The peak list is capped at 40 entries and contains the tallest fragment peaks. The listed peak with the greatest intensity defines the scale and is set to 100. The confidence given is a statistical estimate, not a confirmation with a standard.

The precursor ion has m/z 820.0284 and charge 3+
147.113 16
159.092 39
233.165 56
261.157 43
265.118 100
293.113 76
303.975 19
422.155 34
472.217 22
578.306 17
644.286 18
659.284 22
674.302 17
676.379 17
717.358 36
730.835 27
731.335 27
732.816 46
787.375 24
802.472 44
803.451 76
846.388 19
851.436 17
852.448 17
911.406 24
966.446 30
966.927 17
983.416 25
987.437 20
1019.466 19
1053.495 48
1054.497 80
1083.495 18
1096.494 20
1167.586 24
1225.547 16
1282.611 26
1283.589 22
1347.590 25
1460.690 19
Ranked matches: {"YEEYDNAIITMM[Oxidation]NHPTDAWK": "45%", "YEEYDNAIITM[Oxidation]MNHPTDAWK": "40%"}
The doubt is over which residue is modified.
Taxon: Bos taurus | Measured neutral mass: 2457.063 Da
Fragment assignments (first sequence): a2 at 265.12 | b2 at 293.11 | W immonium at 159.09 | y6 at 717.36 | b3 at 422.16 | y12^2+ isotope at 731.34 | y12^2+ at 730.84 | y11 at 1347.59 | y13^2+ at 787.38 | y11-64 at 1283.59 | y12 at 1460.69 | y18^2+ at 1083.50 | y11^2+ at 674.30 | y1 at 147.11
Looks chimeric with: VAWDISDSSVQQFR/2 at m/z 819.40, with b4 at 472.22 | y4 at 578.31 | y7 at 851.44 | y9 at 1053.50

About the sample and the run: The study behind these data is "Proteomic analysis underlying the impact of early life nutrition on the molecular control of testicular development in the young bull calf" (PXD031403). The sample was prepared from Bos taurus. Holstein bull calves were fed a high or moderate plane of nutrition for the first 12 weeks of life. Testes parenchyma proteomes were compared to see how early life nutrition affects testicular development. The sample: material: testes parenchyma. The peptides come from proteins digested with trypsin. Recorded with HCD fragmentation (instrument: Q Exactive).